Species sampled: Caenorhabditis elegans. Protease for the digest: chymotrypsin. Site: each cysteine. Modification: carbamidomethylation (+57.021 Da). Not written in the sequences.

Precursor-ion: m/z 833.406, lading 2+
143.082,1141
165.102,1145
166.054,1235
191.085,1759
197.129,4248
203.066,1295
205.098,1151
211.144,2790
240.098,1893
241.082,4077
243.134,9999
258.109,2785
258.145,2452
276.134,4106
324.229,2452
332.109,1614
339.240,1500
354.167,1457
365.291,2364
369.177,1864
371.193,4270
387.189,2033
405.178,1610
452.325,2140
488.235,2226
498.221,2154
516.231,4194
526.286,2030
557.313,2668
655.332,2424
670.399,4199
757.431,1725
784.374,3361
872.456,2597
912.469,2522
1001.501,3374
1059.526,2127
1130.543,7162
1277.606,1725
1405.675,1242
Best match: SMKPILSDEEFQEL
Estimated probability: 99%
Also possible: -
Theoretical neutral mass: 1664.7967 Da; Bond coverage: 8 of 13; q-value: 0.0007; Protein: carnitine O-palmitoyltransferase (cpt-1, Q9U2F2); Organism: Caenorhabditis elegans
Interpreted peaks: a2 191.085 | y2-18 243.134 | internal PIL 324.229 | internal SDE 332.109 | internal KPI 339.240 | y3-18 371.193 | internal EFQ 405.178 | internal KPIL 452.325 | internal PILSD 526.286 | b5 557.313 | internal PILSDE 655.332 | b6 670.399 | b7 757.431 | b8 872.456 | b9 1001.501 | b10 1130.543 | b11 1277.606 | b12 1405.675